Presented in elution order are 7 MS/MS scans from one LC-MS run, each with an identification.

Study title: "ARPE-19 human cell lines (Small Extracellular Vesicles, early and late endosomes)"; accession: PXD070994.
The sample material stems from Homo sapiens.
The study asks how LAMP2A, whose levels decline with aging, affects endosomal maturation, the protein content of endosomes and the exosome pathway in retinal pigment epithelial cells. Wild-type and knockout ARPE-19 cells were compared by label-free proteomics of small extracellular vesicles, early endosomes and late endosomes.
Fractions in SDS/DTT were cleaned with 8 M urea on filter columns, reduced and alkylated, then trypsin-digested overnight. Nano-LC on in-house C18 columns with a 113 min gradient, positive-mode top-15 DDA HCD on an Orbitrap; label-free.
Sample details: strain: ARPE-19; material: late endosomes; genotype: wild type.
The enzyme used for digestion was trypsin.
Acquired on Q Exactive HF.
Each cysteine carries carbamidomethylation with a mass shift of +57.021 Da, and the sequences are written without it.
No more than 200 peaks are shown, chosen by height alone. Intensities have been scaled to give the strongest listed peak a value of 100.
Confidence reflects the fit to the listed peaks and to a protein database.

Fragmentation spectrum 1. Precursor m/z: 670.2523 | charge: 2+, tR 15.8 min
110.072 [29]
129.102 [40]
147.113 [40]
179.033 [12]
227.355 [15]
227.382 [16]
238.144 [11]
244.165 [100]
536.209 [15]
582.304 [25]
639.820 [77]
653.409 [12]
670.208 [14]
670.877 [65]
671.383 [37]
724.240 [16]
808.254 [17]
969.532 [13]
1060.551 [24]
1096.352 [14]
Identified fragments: 147.113 is y1+ +K | 244.165 is y2+ +P | 724.240 is b5+ | 1096.352 is b8+ +PCD | 129.102 is y1-H2O+ | 110.072 is imm. H
Plausible peptides:
#1 CEHHCPCDPK - fairly confident
Formula: C52H78N18O18S3
Protein: N-acetylglucosamine-1-phosphodiester alpha-N-acetylglucosaminidase (NAGPA, Q9UK23)
Protein positions: 408-417

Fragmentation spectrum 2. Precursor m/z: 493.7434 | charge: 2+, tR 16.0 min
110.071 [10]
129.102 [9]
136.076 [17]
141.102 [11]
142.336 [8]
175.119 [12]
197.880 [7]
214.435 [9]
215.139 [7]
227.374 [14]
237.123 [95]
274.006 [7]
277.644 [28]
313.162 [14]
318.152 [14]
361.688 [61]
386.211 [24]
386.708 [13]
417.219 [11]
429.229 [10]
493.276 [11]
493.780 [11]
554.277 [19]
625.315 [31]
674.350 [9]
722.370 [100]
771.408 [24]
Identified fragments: 175.119 is y1+ +R | 417.219 is y3+ +QN | 554.277 is y4+ +H | 277.644 is y4++ | 625.315 is y5+ +A | 313.162 is y5++ | 722.370 is y6+ +P | 361.688 is y6++ | 237.123 is a2+ | 110.071 is imm. H | 136.076 is imm. Y
Plausible peptides:
#1 TYPAHQNR - confident
Formula: C42H63N15O13
Protein: WD repeat and FYVE domain-containing protein 1 (WDFY1, Q8IWB7)
Protein positions: 109-116

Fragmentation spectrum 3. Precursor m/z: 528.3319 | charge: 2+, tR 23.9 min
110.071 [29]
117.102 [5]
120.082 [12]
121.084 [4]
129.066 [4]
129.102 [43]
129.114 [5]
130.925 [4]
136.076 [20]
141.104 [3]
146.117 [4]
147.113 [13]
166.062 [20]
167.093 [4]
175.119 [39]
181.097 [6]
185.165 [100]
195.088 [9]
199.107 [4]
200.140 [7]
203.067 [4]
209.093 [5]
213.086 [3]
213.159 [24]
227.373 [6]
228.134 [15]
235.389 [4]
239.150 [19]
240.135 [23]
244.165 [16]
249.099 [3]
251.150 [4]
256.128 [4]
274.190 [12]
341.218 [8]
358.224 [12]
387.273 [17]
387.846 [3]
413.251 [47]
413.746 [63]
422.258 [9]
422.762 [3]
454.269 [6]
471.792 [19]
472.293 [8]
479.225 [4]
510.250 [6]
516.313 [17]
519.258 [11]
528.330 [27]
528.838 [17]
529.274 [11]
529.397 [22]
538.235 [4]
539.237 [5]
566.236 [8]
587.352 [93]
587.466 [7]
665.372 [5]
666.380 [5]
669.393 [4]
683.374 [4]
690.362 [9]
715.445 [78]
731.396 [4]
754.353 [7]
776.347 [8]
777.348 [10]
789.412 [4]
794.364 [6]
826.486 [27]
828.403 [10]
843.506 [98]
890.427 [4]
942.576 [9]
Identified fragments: 175.119 is y1+ +R | 274.190 is y2+ +V | 387.273 is y3+ +L | 516.313 is y4+ +E | 587.352 is y5+ +A | 715.445 is y6+ +K | 358.224 is y6++ | 843.506 is y7+ +Q | 422.258 is y7++ | 942.576 is y8+ +V | 471.792 is y8++ | 213.159 is b2+ +LV | 341.218 is b3+ +Q | 669.393 is b6+ +KAE | 826.486 is y7-NH3+ | 413.251 is y7-H2O++ | 413.746 is y7-NH3++ | 185.165 is a2+ | 528.330 is parent++ | 200.140 is internal KA | 228.134 is internal VQ | 129.114 is imm. R | 422.762 is y7++ isotope | 472.293 is y8++ isotope
Plausible peptides:
#1 LVQKAELVR - confident
Formula: C47H86N14O13
Protein: Galactosylgalactosylxylosylprotein 3-beta-glucuronosyltransferase 3 (B3GAT3, O94766)
Protein positions: 87-95

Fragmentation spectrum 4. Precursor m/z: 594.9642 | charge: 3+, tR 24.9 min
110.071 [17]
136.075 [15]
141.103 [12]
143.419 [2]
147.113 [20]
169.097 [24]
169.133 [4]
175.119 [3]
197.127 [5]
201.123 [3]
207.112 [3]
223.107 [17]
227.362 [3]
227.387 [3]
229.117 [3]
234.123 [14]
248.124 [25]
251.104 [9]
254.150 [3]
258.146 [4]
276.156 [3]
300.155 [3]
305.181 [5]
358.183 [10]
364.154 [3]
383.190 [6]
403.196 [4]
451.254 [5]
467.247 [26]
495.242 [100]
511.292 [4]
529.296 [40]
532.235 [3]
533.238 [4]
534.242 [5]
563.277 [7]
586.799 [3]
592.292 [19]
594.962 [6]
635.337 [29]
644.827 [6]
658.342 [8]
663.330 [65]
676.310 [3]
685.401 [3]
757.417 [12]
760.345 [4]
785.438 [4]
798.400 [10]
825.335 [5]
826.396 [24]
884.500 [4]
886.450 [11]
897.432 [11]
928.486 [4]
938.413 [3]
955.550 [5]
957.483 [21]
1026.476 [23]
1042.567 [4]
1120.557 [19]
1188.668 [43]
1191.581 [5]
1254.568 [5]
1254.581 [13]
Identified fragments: 147.113 is y1+ +K | 276.156 is y2+ +E | 529.296 is y5+ +PVG | 658.342 is y6+ +E | 757.417 is y7+ +V | 886.450 is y8+ +E | 957.483 is y9+ +A | 1120.557 is y10+ +Y | 1191.581 is y11+ +A | 644.827 is y12++ +P | 358.183 is b4+ | 495.242 is b5+ +H | 248.124 is b5++ | 592.292 is b6+ +P | 663.330 is b7+ +A | 826.396 is b8+ +Y | 897.432 is b9+ +A | 1026.476 is b10+ +E | 563.277 is b11++ +V | 1254.581 is b12+ +E | 258.146 is y2-H2O+ | 511.292 is y5-H2O+ | 467.247 is a5+ | 635.337 is a7+ | 798.400 is a8+ | 594.962 is parent+++ | 141.103 is internal PA-CO | 169.097 is internal PA | 169.133 is internal PV-CO | 197.127 is internal PV | 201.123 is internal EV-CO | 229.117 is internal EV | 254.150 is internal PVG | 300.155 is internal AEV | 383.190 is internal EPVG | 403.196 is internal PAYA | 110.071 is imm. H | 136.075 is imm. Y
Plausible peptides:
#1 RGSGHPAYAEVEPVGEK - confident
Formula: C77H119N23O26
Protein: Plexin domain-containing protein 2 (PLXDC2, Q6UX71)
Protein positions: 504-520

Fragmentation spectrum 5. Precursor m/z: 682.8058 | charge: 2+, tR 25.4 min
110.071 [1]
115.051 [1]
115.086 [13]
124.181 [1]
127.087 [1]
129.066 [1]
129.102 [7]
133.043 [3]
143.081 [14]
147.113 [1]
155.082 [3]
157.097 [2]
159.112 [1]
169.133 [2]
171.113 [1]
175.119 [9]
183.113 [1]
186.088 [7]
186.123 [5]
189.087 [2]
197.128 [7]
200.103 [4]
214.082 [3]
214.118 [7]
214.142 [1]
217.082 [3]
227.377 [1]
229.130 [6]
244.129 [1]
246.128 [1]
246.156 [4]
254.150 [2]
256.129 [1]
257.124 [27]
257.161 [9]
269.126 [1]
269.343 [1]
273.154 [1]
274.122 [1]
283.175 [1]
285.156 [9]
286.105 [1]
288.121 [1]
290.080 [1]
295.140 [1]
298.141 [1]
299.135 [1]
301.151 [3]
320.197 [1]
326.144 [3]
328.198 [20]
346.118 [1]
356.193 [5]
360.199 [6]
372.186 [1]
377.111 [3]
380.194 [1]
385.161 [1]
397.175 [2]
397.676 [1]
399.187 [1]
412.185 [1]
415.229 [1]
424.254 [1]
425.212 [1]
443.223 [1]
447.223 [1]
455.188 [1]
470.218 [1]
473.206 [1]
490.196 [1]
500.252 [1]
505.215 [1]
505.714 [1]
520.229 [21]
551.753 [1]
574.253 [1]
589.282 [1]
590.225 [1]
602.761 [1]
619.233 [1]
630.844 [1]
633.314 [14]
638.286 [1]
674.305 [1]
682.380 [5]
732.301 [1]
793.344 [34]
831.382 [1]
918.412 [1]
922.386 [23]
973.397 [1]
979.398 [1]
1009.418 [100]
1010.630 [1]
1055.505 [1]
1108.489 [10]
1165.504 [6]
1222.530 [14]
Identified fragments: 175.119 is y1+ +R | 246.156 is y2+ +A | 360.199 is y3+ +N | 520.229 is y4+ +C | 633.314 is y5+ +I | 793.344 is y6+ +C | 397.175 is y6++ | 922.386 is y7+ +E | 1009.418 is y8+ +S | 505.215 is y8++ | 1108.489 is y9+ +V | 1165.504 is y10+ +G | 1222.530 is y11+ +G | 143.081 is b2+ +AA | 200.103 is b3+ +G | 257.124 is b4+ +G | 356.193 is b5+ +V | 443.223 is b6+ +S | 732.301 is b8+ +EC | 229.130 is y2-NH3+ | 574.253 is y10-H2O++ | 602.761 is y11-H2O++ | 638.286 is y12-H2O++ | 425.212 is b6-H2O+ | 115.086 is a2+ | 328.198 is a5+ | 415.229 is a6+ | 115.051 is internal GG | 129.066 is internal AG | 129.102 is internal GV-CO | 157.097 is internal GV | 186.088 is internal NA | 189.087 is internal SE-CO | 214.118 is internal GGV | 217.082 is internal SE | 244.129 is internal GVS | 246.128 is internal CI-CO | 274.122 is internal CI | 285.156 is internal AGGV | 290.080 is internal EC | 301.151 is internal GGVS | 346.118 is internal CNA | 377.111 is internal SEC | 490.196 is internal SECI | 133.043 is imm. C(cam) | 397.676 is y6++ isotope | 505.714 is y8++ isotope
Plausible peptides:
#1 AAGGVSECICNAR - confident
Formula: C52H89N19O20S2
Protein: Protein crumbs homolog 2 (CRB2, Q5IJ48)
Protein positions: 1190-1202

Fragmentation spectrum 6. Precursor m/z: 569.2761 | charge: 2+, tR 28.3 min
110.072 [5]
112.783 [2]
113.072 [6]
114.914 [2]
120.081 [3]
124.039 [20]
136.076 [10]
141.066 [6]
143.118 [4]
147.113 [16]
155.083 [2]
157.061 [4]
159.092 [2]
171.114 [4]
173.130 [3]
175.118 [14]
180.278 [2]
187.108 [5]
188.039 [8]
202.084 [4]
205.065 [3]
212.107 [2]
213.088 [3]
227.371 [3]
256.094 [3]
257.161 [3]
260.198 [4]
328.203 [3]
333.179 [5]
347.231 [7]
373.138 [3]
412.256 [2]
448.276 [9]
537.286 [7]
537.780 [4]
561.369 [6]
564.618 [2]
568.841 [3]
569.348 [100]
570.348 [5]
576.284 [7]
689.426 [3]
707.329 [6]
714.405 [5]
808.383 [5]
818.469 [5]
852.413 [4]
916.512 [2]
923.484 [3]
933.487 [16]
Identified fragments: 147.113 is y1+ +K | 260.198 is y2+ +L | 347.231 is y3+ +S | 448.276 is y4+ +T | 561.369 is y5+ +L | 689.426 is y6+ +Q | 818.469 is y7+ +E | 933.487 is y8+ +D | 205.065 is b2+ +GM(+15.99) | 141.066 is b2-CH4SO+ | 256.094 is b3-CH4SO+ | 373.138 is internal DEQ
Plausible peptides:
#1 GM(+15.99)DEQLTSLK - confident
Formula: C46H80N12O19S
Protein: Utrophin (UTRN, P46939)
Protein positions: 1513-1522

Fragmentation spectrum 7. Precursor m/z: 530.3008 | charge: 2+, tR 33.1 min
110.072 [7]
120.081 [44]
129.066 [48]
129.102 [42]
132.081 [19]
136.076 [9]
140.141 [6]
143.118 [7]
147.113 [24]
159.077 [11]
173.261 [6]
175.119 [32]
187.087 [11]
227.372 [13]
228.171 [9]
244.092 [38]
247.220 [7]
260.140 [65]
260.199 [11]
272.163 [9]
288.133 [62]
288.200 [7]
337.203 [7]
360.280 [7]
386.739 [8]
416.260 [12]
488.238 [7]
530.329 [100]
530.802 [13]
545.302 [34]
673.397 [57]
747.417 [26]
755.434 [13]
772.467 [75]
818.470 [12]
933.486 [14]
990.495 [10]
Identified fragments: 175.119 is y1+ +R | 416.260 is y3+ +LQ | 545.302 is y4+ +E | 673.397 is y5+ +K | 337.203 is y5++ | 772.467 is y6+ +V | 386.739 is y6++ | 288.133 is b2+ +TW | 755.434 is y6-NH3+ | 260.140 is a2+ | 228.171 is internal VK
Plausible peptides:
#1 TWVKELQR - confident
Formula: C48H78N14O13
Protein: Ras-related protein Rab-5B (RAB5B, P61020)
Protein positions: 113-120